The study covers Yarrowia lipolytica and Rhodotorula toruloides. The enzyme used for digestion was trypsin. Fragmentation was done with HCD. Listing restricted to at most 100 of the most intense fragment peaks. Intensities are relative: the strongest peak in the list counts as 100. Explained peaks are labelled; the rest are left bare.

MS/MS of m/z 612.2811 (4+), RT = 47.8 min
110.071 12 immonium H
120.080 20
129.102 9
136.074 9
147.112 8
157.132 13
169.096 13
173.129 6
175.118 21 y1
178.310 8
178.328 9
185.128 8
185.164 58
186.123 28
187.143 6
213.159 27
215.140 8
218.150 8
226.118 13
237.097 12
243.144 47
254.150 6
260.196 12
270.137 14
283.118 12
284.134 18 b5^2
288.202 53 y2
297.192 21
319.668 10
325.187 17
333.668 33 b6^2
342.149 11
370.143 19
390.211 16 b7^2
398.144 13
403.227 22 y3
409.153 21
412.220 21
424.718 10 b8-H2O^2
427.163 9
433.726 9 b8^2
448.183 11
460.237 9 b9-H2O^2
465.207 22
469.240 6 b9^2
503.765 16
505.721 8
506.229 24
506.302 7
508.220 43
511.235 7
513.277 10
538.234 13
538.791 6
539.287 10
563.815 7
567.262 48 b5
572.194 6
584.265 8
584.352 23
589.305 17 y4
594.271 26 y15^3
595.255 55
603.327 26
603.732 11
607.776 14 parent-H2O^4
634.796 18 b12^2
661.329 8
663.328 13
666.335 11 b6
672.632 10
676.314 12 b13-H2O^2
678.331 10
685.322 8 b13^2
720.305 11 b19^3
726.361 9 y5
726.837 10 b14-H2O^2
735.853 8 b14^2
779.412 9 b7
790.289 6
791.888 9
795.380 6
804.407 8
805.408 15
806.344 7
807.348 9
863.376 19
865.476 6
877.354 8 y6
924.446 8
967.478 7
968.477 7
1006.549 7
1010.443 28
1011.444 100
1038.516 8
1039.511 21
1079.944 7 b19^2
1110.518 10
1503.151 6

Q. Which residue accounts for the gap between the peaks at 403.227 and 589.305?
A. The residue matching the gap of 186.078 is tryptophan (W), residue mass 186.079.

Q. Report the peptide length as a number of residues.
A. 21 residues in total.

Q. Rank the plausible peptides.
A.
* SREGHVLSASEDTTVC[Trioxidation]HWDIR (0.90)

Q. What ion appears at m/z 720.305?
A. m/z 720.305, ion b19^3, the first 19 residues (SREGHVLSASEDTTVCHWD), charge 3+.

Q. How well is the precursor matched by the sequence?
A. Compared with the calculated m/z (612.2818), the error amounts to -1.1 ppm.